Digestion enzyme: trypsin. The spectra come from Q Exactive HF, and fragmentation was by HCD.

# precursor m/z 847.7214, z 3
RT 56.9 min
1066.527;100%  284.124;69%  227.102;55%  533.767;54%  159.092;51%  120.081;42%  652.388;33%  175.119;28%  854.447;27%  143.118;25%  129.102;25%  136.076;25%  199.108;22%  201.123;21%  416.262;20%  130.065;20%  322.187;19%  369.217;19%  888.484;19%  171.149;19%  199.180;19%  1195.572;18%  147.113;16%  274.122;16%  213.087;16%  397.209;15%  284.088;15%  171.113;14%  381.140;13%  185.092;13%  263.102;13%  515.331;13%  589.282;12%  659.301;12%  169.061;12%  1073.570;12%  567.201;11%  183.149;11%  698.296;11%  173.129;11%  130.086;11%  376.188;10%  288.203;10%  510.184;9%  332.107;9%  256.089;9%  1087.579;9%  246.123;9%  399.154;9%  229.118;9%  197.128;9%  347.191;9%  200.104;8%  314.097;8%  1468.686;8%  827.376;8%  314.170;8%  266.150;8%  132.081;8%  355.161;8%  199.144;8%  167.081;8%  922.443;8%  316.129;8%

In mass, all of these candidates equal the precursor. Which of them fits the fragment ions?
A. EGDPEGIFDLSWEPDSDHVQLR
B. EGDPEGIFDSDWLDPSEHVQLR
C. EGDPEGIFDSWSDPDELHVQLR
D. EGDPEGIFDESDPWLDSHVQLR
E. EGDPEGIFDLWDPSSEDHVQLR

Choice A, EGDPEGIFDLSWEPDSDHVQLR.

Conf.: very high
Fragment assignments: immonium F = 120.081; internal-GI-CO = 143.118; immonium W = 159.092; b2-H2O = 169.061; internal-GI = 171.113; internal-LS-CO = 173.129; y1 = 175.119; internal-DP-CO = 185.092; internal-PE-CO = 199.108; internal-LS = 201.123; internal-DP = 213.087; internal-PE = 227.102; internal-DL = 229.118; internal-FD = 263.102; b3-H2O = 284.088; internal-PEG = 284.124; y2 = 288.203; internal-WE = 316.129; internal-IFD = 376.188; b4-H2O = 381.140; internal-PEGI = 397.209; b4 = 399.154; y3 = 416.262; b5-H2O = 510.184; y4 = 515.331; y9++ = 533.767; b6-H2O = 567.201; y10-H2O++ = 589.282; y5 = 652.388; internal-PEGIFD = 659.301; b7 = 698.296; y7 = 854.447; y15++ = 922.443; y9 = 1066.527; y10 = 1195.572; y12 = 1468.686